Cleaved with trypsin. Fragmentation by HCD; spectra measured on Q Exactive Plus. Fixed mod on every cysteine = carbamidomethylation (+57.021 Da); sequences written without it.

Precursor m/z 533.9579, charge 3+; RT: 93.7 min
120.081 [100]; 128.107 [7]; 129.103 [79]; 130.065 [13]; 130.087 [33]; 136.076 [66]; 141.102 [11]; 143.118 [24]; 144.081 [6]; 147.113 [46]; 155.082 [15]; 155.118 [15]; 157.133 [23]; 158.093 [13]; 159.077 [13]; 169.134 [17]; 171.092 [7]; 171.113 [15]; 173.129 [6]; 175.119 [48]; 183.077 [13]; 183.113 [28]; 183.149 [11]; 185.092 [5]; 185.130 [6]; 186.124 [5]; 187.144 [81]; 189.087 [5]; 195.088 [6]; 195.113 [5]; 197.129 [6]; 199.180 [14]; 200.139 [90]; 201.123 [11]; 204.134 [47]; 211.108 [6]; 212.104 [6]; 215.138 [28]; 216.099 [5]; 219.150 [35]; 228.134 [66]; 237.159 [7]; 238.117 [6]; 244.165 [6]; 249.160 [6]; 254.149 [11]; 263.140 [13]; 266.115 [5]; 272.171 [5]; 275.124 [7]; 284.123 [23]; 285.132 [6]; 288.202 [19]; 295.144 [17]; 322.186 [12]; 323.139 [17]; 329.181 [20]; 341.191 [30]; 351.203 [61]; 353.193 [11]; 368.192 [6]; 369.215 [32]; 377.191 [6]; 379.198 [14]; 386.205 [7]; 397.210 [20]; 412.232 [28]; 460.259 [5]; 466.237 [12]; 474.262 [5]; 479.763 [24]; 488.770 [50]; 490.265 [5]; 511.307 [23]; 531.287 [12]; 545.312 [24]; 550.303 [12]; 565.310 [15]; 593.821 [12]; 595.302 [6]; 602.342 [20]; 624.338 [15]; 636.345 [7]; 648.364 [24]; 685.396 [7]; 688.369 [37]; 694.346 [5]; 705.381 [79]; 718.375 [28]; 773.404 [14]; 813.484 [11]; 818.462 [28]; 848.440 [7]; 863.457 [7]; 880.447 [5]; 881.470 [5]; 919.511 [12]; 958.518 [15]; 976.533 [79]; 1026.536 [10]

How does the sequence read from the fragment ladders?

Precursor m/z 533.9579, charge 3+, neutral mass 1598.852 Da.

Reading the y ions from the C-terminus, with water plus a proton (19.018) as the start:
y1 147.113: +128.095 = K
y2 204.134: +57.021 = G
y3 341.191: +137.057 = H
y4 412.232: +71.041 = A
y6 648.364: +236.132 = a gap, perhaps H + V
y7 705.381: +57.017 = G
y8 818.462: +113.081 = L/I
y9 919.511: +101.049 = T
y10 976.533: +57.022 = G
From: last y ion; to: whole peptide (MH+); difference: 623.33 = a gap (residues unknown)

From a start of one proton (1.007), the b ions read from the N-terminal end:
b? 183.077: +182.070 = a gap (residues unknown)
b? 284.123: +101.046 = T
b? 397.210: +113.087 = L/I
b? 624.338: +227.128 = a gap, perhaps A + R, or L/I + N, or Q + V

Together the steps give {182.070}TL{227.128}GTLG{236.132}AHGK, with each open stretch written as its mass. Any L could be I.

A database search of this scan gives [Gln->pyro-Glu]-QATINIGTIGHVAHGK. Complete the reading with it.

- [Gln->pyro-Glu]-QA: calculated 182.069, observed 182.070
- NI: calculated 227.127, observed 227.128
- HV: calculated 236.127, observed 236.132
Calculated mass 1598.853 Da; observed 1598.852 Da.

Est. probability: 99%
Ions assigned:
129.103	y1-18
976.533	y10
705.381	y7
488.770	y10^2
204.134	y2
147.113	y1
130.087	y1-17
369.215	a4
341.191	y3
412.232	y4
818.462	y8
718.375	b15-18^2
545.312	y11^2
648.364	y6
479.763	y10-18^2
284.123	b3
397.210	b4
329.181	internal TIN
602.342	y12^2
155.082	a2
624.338	b6
958.518	y10-18
379.198	b4-18
183.077	b2
593.821	y12-17^2
919.511	y9
353.193	y7^2
386.205	internal NIGT
460.259	y9^2
266.115	b3-18
186.124	y2-18